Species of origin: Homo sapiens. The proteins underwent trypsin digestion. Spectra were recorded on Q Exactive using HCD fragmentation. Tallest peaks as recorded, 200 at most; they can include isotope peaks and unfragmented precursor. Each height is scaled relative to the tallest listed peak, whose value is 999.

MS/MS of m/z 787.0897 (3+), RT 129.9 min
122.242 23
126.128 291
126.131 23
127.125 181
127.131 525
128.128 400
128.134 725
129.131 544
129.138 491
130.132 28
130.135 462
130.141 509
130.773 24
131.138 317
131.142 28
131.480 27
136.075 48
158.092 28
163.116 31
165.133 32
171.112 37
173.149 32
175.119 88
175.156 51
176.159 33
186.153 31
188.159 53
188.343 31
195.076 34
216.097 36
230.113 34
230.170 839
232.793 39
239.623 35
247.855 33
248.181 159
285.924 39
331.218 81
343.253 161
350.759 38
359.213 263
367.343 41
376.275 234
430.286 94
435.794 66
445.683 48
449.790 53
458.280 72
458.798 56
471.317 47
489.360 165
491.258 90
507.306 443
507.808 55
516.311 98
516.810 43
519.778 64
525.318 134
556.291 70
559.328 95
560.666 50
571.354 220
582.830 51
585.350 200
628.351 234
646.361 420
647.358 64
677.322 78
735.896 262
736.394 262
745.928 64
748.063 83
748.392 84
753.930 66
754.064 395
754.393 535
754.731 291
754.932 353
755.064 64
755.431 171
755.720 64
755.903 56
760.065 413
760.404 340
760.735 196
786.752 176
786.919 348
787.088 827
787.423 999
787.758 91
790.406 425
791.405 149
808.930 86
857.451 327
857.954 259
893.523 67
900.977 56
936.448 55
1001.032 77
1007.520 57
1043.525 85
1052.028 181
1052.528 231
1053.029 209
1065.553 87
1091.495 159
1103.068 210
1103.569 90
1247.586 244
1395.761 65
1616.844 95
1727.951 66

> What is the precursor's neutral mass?
Evaluating 3 × (m/z − 1.00728) gives 2358.247 Da.

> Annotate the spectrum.
| m/z | ion |
|---|---|
| 376.275 | y1+ |
| 489.360 | y2+ |
| 893.523 | y5+ |
| 525.318 | y6++ |
| 582.830 | y7++ |
| 1616.844 | y11+ |
| 808.930 | y11++ |
| 857.451 | y12++ |
| 900.977 | y13++ |
| 1001.032 | y15++ |
| 359.213 | b1+ |
| 458.280 | b2+ |
| 559.328 | b3+ |
| 646.361 | b4+ |
| 516.311 | y6-H2O++ |
| 628.351 | b4-H2O+ |
| 331.218 | a1+ |
| 430.286 | a2+ |
| 787.088 | parent+++ |
| 230.170 | tag ion |
| 126.128 | reporter ion |
| 126.131 | reporter ion |
| 127.125 | reporter ion |
| 127.131 | reporter ion |
| 128.128 | reporter ion |
| 128.134 | reporter ion |
| 129.131 | reporter ion |
| 129.138 | reporter ion |
| 130.132 | reporter ion |
| 130.135 | reporter ion |
| 130.141 | reporter ion |
| 131.138 | reporter ion |
| 131.142 | reporter ion |
| 516.810 | y6-H2O++ isotope |
| 787.423 | parent+++ isotope |
| 787.758 | parent+++ 2nd isotope |
| 857.954 | y12++ isotope |

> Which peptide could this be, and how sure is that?
[TMT6plex]-EVTSPPPEEDRFQELK[TMT6plex]
Match probability: 99%
Competing matches: none

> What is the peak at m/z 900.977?
The peak at m/z 900.977 is the ion y13++, which here means the last 13 residues (SPPPEEDRFQELK), charge 2+.